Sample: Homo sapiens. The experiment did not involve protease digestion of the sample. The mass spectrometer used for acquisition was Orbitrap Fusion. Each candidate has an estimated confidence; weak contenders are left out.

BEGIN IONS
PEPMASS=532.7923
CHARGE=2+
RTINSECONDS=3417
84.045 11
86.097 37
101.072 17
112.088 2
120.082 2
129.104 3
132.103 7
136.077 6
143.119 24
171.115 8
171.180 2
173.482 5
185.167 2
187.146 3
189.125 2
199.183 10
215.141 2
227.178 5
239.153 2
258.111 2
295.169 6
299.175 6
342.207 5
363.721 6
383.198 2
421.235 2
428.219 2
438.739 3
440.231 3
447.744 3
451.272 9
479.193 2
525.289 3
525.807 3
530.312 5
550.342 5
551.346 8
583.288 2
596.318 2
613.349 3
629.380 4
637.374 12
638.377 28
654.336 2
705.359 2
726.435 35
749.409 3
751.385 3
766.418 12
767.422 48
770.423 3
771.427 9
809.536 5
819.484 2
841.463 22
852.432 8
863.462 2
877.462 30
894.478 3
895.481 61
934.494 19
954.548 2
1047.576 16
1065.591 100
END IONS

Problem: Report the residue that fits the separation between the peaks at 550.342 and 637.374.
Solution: The distance between the peaks is 87.032, which fits the residue mass of serine (S), 87.032.

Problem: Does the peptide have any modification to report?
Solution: No modifications to list.

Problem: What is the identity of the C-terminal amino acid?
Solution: Residue: leucine or isoleucine (L/I).

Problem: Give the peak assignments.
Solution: 132.103 = y(1) +I, 295.169 = y(2) +Y, 451.272 = y(3) +R, 550.342 = y(4) +V, 637.374 = y(5) +S, 766.418 = y(6) +E, 894.478 = y(7) +Q, 447.744 = y(7)++, 171.115 = b(2) +GL, 299.175 = b(3) +Q, 428.219 = b(4) +E, 770.423 = b(7) +SVR, 438.739 = y(7)-H2O++, 143.119 = a(2), 84.045 = imm E-H2O, 86.097 = imm L/I, 101.072 = imm Q, 112.088 = imm R-NH3, 136.077 = imm Y

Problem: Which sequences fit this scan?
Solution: GLQESVRYI
Chance of being right: 0.99

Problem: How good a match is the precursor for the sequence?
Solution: With a calculated m/z of 532.7904, the error comes to +3.6 ppm.

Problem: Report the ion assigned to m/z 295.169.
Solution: The signal at m/z 295.169 is annotated y(2): the last 2 residues (YI), charge 1+.